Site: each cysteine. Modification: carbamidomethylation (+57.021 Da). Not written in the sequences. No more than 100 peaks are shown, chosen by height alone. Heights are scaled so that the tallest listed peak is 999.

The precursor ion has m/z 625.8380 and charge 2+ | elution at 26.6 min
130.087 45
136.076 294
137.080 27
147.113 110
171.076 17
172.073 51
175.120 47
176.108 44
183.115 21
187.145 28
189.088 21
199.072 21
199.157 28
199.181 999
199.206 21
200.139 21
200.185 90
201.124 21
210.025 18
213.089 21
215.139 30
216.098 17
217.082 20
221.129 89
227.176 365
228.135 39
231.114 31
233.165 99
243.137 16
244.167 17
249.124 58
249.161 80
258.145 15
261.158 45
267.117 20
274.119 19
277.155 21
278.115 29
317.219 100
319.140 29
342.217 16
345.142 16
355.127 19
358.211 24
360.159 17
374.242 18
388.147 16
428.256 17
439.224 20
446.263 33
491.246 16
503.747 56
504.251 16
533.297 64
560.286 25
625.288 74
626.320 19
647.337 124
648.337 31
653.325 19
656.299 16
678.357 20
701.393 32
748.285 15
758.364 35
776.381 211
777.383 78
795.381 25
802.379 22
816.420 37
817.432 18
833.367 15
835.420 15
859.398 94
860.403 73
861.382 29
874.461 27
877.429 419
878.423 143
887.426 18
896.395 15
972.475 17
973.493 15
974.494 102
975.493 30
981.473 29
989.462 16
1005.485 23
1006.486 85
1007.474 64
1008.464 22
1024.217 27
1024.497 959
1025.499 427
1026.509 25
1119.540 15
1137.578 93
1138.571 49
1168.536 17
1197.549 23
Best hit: IIFTENSEGLK
How sure: very high, 99%
Formula: C56H91N13O19 | Theoretical neutral mass: 1249.6554 Da | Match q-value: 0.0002 | Residues the ladder does not order: G9-L10
Fragment ions: 130.087 y1-NH3 | 147.113 y1 | 189.088 internal SE-CO | 199.072 internal SE-H2O | 199.181 a2 | 200.185 a2 iso1 | 217.082 internal SE | 221.129 internal FT-CO | 227.176 b2 | 231.114 internal FT-H2O | 233.165 internal IF-CO | 249.124 internal FT | 258.145 y5-H2O++ | 261.158 internal IF | 317.219 y3 | 345.142 internal TEN | 374.242 b3 | 388.147 internal NSEG | 428.256 y4-H2O | 446.263 y4 | 503.747 y9-H2O++ | 504.251 y9-H2O++ iso1 | 533.297 y5 | 560.286 y10-H2O++ | 647.337 y6 | 648.337 y6 iso1 | 758.364 y7-H2O | 776.381 y7 | 777.383 y7 iso1 | 877.429 y8 | 1006.486 y9-H2O | 1007.474 y9-NH3 | 1024.497 y9 | 1025.499 y9 iso1 | 1026.509 y9 iso2 | 1137.578 y10

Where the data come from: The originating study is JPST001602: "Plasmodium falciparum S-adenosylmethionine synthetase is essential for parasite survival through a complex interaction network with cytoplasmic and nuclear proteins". Recorded for this sample: organism: Plasmodium falciparum; strain: NF54; extract: streptavidin pull-down of biotinylated proteins; method: nanoLC-MS/MS Orbitrap Exploris 480 DDA positive mode. Enzyme used for proteolysis: trypsin. Acquired with HCD fragmentation.